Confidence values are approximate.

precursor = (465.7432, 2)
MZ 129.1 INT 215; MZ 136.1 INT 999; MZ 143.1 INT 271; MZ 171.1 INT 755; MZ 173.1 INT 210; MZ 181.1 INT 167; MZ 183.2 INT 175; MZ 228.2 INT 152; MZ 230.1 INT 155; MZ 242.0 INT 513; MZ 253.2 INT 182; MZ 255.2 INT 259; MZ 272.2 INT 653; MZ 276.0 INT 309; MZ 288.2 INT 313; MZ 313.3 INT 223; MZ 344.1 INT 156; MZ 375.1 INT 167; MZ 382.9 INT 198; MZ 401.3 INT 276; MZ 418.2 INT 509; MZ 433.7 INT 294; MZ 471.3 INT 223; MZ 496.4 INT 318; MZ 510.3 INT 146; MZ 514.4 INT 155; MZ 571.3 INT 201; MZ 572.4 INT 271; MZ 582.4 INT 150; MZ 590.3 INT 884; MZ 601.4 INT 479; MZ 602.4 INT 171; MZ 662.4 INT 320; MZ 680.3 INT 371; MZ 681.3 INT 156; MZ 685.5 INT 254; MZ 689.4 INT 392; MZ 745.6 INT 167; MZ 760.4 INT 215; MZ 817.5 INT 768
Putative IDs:
1) LGAVGDGWR (99%)
Modified residues: none; Bonds covered: 5 of 8; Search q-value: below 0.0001; From protein: Acyl-CoA dehydrogenase (MSMEI_6406, I7GB42); Residues: 216-224
Identified fragments:
a2 143.1
b2 171.1
a4 313.3
y2-NH3 344.1
y3 418.2
y5 590.3
y6 689.4
y7 760.4
y8 817.5

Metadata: Material from Mycolicibacterium smegmatis was analysed. Recorded for this sample: material: whole cells; medium: Middlebrook 7H9; time: mid-exponential phase (OD600 0.8); genotype: wild type. The enzyme used for digestion was trypsin. These spectra were measured on Orbitrap Fusion. Fragment m/z values are accurate only to about 0.5.